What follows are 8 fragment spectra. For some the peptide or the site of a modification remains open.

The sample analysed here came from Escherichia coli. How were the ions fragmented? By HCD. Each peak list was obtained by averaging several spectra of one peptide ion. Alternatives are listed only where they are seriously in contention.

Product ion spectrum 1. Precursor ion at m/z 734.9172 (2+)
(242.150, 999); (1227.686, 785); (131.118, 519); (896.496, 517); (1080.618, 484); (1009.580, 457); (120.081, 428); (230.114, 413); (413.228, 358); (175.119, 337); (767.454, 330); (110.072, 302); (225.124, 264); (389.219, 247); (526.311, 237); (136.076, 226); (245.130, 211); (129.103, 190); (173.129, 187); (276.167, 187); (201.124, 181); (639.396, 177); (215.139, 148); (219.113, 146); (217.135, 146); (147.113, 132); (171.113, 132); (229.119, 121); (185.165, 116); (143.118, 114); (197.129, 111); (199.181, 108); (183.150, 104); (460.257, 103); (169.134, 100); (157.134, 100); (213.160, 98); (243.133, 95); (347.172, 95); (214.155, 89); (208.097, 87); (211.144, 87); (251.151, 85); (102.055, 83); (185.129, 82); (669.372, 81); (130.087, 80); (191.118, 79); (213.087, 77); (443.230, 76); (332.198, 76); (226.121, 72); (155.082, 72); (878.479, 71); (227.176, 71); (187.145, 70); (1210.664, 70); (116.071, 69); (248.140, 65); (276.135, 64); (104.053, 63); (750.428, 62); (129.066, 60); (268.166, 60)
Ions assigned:
| m/z | ion |
|---|---|
| 175.119 | y1 |
| 276.167 | y2 |
| 413.228 | y3 |
| 526.311 | y4 |
| 639.396 | y5 |
| 767.454 | y6 |
| 896.496 | y7 |
| 1009.580 | y8 |
| 1080.618 | y9 |
| 1227.686 | y10 |
| 242.150 | b2 |
| 389.219 | b3 |
| 460.257 | b4 |
| 750.428 | y6-NH3 |
| 878.479 | y7-H2O |
| 1210.664 | y10-NH3 |
| 669.372 | y11-H2O²⁺ |
| 225.124 | b2-NH3 |
| 443.230 | b4-NH3 |
| 214.155 | a2 |
| 157.134 | internal AL-CO |
| 185.129 | internal AL |
| 191.118 | internal FA-CO |
| 199.181 | internal LL-CO |
| 215.139 | internal LE-CO |
| 219.113 | internal FA |
| 227.176 | internal LL |
| 243.133 | internal LE |
| 248.140 | internal QF-CO |
| 251.151 | internal LH |
| 276.135 | internal QF |
| 332.198 | internal FAL |
| 347.172 | internal QFA |
| 102.055 | Imm-E |
| 110.072 | Imm-H |
| 120.081 | Imm-F |
Sequence: LQFALEQLLHTR
P(correct): 99%
Calculated mass: 1467.8198 Da | Backbone bonds with an ion: 10 of 11

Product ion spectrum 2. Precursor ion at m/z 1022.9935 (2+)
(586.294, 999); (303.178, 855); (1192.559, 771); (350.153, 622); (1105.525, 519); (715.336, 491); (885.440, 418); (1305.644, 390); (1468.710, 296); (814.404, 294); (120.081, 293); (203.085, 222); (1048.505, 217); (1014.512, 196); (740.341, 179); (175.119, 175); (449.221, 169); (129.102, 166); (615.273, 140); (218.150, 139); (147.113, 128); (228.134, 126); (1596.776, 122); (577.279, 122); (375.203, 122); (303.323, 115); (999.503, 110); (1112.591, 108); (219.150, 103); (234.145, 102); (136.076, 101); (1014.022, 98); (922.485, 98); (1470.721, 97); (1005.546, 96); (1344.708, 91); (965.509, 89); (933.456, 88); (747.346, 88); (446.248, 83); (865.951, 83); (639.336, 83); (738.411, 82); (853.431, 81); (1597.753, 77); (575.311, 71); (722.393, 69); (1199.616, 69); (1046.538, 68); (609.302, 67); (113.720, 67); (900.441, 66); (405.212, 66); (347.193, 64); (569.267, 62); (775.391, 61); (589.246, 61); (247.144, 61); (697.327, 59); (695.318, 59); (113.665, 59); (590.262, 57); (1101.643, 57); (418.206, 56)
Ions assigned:
| m/z | ion |
|---|---|
| 175.119 | y1 |
| 303.178 | y2 |
| 418.206 | y3 |
| 586.294 | y5 |
| 715.336 | y6 |
| 814.404 | y7 |
| 885.440 | y8 |
| 1048.505 | y9 |
| 1105.525 | y10 |
| 1192.559 | y11 |
| 1305.644 | y12 |
| 1468.710 | y13 |
| 1596.776 | y14 |
| 203.085 | b2 |
| 350.153 | b3 |
| 449.221 | b4 |
| 577.279 | b5 |
| 740.341 | b6 |
| 853.431 | b7 |
| 569.267 | y5-NH3 |
| 697.327 | y6-H2O |
| 219.150 | internal FV-CO |
| 228.134 | internal VQ |
| 247.144 | internal FV |
| 375.203 | internal FVQ |
| 405.212 | internal QYL |
| 120.081 | Imm-F |
| 136.076 | Imm-Y |
Sequence: MAFVQYLSGYAVEPADQR
P(correct): 99%
Calculated mass: 2043.9724 Da | Backbone bonds with an ion: 15 of 17

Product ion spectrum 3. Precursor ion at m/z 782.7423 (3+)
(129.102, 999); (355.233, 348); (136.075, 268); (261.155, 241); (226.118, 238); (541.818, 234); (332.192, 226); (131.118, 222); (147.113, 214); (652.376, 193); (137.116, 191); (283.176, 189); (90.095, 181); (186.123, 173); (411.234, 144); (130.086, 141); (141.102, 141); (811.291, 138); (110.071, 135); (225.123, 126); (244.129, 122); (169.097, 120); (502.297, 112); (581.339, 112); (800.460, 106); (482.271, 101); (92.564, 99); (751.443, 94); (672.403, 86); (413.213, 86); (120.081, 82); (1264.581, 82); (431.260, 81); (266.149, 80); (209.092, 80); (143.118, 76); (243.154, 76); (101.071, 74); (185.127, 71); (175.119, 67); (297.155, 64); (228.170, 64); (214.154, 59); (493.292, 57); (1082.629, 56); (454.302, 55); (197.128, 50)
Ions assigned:
| m/z | ion |
|---|---|
| 147.113 | y1 |
| 261.155 | y2 |
| 332.192 | y3 |
| 431.260 | y4 |
| 502.297 | y5 |
| 672.403 | y7 |
| 800.460 | y8 |
| 355.233 | b3 |
| 454.302 | b4 |
| 129.102 | y1-H2O |
| 130.086 | y1-NH3 |
| 244.129 | y2-NH3 |
| 225.123 | b2-NH3 |
| 214.154 | a2 |
| 101.071 | Imm-Q |
| 136.075 | Imm-Y |
Sequence: LQIVKYDDAC(cam)DPKQAVAVANK
P(correct): 90%
Calculated mass: 2345.2049 Da | Backbone bonds with an ion: 9 of 20

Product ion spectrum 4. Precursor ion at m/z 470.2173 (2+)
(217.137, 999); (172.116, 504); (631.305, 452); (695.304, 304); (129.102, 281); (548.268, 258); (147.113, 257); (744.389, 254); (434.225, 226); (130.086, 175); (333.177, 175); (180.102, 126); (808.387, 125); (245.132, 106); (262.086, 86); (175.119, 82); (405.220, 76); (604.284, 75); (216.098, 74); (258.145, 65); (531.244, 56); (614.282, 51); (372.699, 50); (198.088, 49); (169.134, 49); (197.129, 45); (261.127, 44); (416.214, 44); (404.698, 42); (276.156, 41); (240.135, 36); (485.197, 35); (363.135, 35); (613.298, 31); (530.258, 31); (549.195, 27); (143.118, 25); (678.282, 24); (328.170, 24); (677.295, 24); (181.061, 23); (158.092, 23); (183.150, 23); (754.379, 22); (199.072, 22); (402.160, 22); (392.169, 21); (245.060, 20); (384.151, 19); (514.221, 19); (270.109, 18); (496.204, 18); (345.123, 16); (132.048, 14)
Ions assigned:
| m/z | ion |
|---|---|
| 147.113 | y1 |
| 276.156 | y2 |
| 333.177 | y3 |
| 434.225 | y4 |
| 548.268 | y5 |
| 695.304 | y6 |
| 808.387 | y7 |
| 404.698 | y7²⁺ |
| 245.132 | b2 |
| 392.169 | b3 |
| 129.102 | y1-H2O |
| 130.086 | y1-NH3 |
| 258.145 | y2-H2O |
| 416.214 | y4-H2O |
| 530.258 | y5-H2O |
| 531.244 | y5-NH3 |
| 631.305 | y6-CH4SO |
| 677.295 | y6-H2O |
| 678.282 | y6-NH3 |
| 744.389 | y7-CH4SO |
| 372.699 | y7-CH4SO²⁺ |
| 328.170 | b3-CH4SO |
| 217.137 | a2 |
| 198.088 | internal NT-H2O |
| 216.098 | internal NT |
| 261.127 | internal LM(ox) |
| 262.086 | internal M(ox)N |
| 345.123 | internal M(ox)NT-H2O |
| 363.135 | internal M(ox)NT |
| 402.160 | internal NTGE |
Sequence: MLM(ox)NTGEK
P(correct): 99%
Calculated mass: 938.4201 Da | Backbone bonds with an ion: 7 of 7

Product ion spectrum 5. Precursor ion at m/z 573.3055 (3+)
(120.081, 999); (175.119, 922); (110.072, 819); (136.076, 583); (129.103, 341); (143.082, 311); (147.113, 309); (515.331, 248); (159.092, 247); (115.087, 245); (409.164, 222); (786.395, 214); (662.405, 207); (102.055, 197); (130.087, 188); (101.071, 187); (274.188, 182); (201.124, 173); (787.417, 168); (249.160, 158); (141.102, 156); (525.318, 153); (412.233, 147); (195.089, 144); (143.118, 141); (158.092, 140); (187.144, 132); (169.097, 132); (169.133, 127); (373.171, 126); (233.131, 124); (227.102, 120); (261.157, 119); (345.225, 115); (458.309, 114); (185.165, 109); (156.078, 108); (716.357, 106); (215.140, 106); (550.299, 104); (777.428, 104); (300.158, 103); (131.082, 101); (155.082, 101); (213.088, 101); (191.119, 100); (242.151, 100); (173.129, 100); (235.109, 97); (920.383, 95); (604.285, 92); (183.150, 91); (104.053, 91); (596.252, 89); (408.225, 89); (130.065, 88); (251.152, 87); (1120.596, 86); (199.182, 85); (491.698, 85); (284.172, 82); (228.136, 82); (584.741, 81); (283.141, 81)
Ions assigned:
| m/z | ion |
|---|---|
| 175.119 | y1 |
| 345.225 | y3 |
| 458.309 | y4 |
| 515.331 | y5 |
| 662.405 | y6 |
| 777.428 | y7 |
| 158.092 | y1-NH3 |
| 249.160 | a2 |
| 228.136 | internal GIG |
| 110.072 | Imm-H |
| 120.081 | Imm-F |
| 136.076 | Imm-Y |
Sequence: LYAIHGTNAN(deam)FGIGLR
P(correct): 80%
Runners-up: LYAIHGTN(deam)ANFGIGLR - 10%
The fragments leave the site open.

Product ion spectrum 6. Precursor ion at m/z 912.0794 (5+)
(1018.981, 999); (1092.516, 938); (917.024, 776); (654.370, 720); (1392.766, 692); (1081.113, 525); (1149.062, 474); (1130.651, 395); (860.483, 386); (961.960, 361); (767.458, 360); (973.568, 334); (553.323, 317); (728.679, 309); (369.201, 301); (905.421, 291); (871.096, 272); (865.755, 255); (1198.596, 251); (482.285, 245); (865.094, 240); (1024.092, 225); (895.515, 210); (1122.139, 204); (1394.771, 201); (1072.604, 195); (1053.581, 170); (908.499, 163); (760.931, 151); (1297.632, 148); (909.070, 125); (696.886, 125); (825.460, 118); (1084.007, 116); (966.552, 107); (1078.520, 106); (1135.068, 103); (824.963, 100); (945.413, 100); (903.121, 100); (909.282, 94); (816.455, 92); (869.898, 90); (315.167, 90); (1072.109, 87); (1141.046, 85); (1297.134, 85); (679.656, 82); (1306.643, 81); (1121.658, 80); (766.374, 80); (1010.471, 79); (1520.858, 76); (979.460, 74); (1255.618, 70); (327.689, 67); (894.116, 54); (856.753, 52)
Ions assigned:
| m/z | ion |
|---|---|
| 369.201 | y3 |
| 482.285 | y4 |
| 553.323 | y5 |
| 654.370 | y6 |
| 327.689 | y6²⁺ |
| 767.458 | y7 |
| 895.515 | y8 |
| 966.552 | y9 |
| 1053.581 | y10 |
| 1392.766 | y13 |
| 696.886 | y13²⁺ |
| 1520.858 | y14 |
| 760.931 | y14²⁺ |
| 824.963 | y15²⁺ |
| 860.483 | y16²⁺ |
| 917.024 | y17²⁺ |
| 973.568 | y18²⁺ |
| 1024.092 | y19²⁺ |
| 1081.113 | y20²⁺ |
| 1130.651 | y21²⁺ |
| 945.413 | b9 |
| 869.898 | b18²⁺ |
| 905.421 | b19²⁺ |
| 961.960 | b20²⁺ |
| 1018.981 | b21²⁺ |
| 679.656 | b21³⁺ |
| 1092.516 | b22²⁺ |
| 728.679 | b22³⁺ |
| 1149.062 | b23²⁺ |
| 766.374 | b23³⁺ |
| 1198.596 | b24²⁺ |
| 1255.618 | b25²⁺ |
| 871.096 | b26³⁺ |
| 816.455 | y15-NH3²⁺ |
| 1072.109 | y20-H2O²⁺ |
| 1072.604 | y20-NH3²⁺ |
| 1122.139 | y21-NH3²⁺ |
| 1010.471 | b21-NH3²⁺ |
| 1084.007 | b22-NH3²⁺ |
| 1297.134 | b26-H2O²⁺ |
| 315.167 | internal VNT |
| 825.460 | y15²⁺ 13C |
| 1297.632 | b26-H2O²⁺ 13C |
Sequence: MDGNKQEAALGAGAAHSEALNFIVNTILAQKPELSAQLTAIGHR
P(correct): 99%
Calculated mass: 4555.3605 Da | Backbone bonds with an ion: 23 of 43

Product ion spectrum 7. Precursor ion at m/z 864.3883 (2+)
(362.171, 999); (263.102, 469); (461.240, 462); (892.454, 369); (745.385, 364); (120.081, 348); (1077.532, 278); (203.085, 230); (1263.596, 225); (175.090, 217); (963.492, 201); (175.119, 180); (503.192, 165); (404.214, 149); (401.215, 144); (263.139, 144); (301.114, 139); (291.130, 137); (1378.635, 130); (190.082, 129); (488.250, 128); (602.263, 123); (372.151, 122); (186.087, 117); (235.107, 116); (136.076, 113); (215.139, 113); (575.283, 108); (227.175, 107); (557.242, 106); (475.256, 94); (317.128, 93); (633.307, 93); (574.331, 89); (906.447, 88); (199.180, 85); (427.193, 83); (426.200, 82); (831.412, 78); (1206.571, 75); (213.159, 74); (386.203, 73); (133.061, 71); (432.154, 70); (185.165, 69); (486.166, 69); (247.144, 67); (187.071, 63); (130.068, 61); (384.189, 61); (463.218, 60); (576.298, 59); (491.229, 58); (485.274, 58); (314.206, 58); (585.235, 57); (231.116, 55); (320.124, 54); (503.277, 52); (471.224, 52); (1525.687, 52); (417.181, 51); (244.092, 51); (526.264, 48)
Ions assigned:
| m/z | ion |
|---|---|
| 175.119 | y1 |
| 401.215 | y3 |
| 488.250 | y4 |
| 575.283 | y5 |
| 745.385 | y7 |
| 892.454 | y8 |
| 963.492 | y9 |
| 1077.532 | y10 |
| 1206.571 | y11 |
| 1263.596 | y12 |
| 1378.635 | y13 |
| 1525.687 | y14 |
| 203.085 | b2 |
| 384.189 | y3-NH3 |
| 471.224 | y4-NH3 |
| 175.090 | a2 |
| 301.114 | internal GEN |
| 320.124 | internal FDG |
| 372.151 | internal GENA |
| 120.081 | Imm-F |
Sequence: MAFDGENAFLGSSPER
P(correct): 99%
Calculated mass: 1726.7621 Da | Backbone bonds with an ion: 12 of 15

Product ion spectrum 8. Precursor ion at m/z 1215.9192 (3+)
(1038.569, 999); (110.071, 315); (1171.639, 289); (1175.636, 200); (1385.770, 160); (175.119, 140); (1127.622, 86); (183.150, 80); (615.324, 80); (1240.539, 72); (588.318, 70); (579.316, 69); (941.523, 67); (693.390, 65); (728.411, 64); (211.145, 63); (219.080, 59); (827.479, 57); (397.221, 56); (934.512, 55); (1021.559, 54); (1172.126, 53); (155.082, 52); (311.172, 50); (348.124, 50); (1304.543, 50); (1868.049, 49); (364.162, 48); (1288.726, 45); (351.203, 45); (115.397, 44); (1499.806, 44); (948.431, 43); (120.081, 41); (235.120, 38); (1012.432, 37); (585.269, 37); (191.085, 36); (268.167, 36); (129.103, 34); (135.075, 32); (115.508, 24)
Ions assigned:
| m/z | ion |
|---|---|
| 175.119 | y1 |
| 615.324 | y6 |
| 728.411 | y7 |
| 827.479 | y8 |
| 941.523 | y9 |
| 1038.569 | y10 |
| 1175.636 | y11 |
| 588.318 | y11²⁺ |
| 1288.726 | y12 |
| 1385.770 | y13 |
| 693.390 | y13²⁺ |
| 1499.806 | y14 |
| 1868.049 | y18 |
| 934.512 | y18²⁺ |
| 1171.639 | y22²⁺ |
| 219.080 | b2 |
| 348.124 | b3 |
| 1012.432 | b9 |
| 1304.543 | b11 |
| 397.221 | y4-NH3 |
| 1021.559 | y10-NH3 |
| 579.316 | y11-H2O²⁺ |
| 155.082 | b2-CH4SO |
| 585.269 | b6-CH4SO |
| 948.431 | b9-CH4SO |
| 1240.539 | b11-CH4SO |
| 191.085 | a2 |
| 183.150 | internal PL-CO |
| 211.145 | internal PL |
| 235.120 | internal HP |
| 268.167 | internal PLG |
| 311.172 | internal PNV |
| 364.162 | internal PEH |
| 110.071 | Imm-H |
| 120.081 | Imm-F |
| 1172.126 | y22²⁺ 13C |
Sequence: M(ox)AEGPFPEHYEPFETPLGTNPLHPNVISNPAAR
P(correct): 90%
Calculated mass: 3644.7358 Da | Backbone bonds with an ion: 15 of 32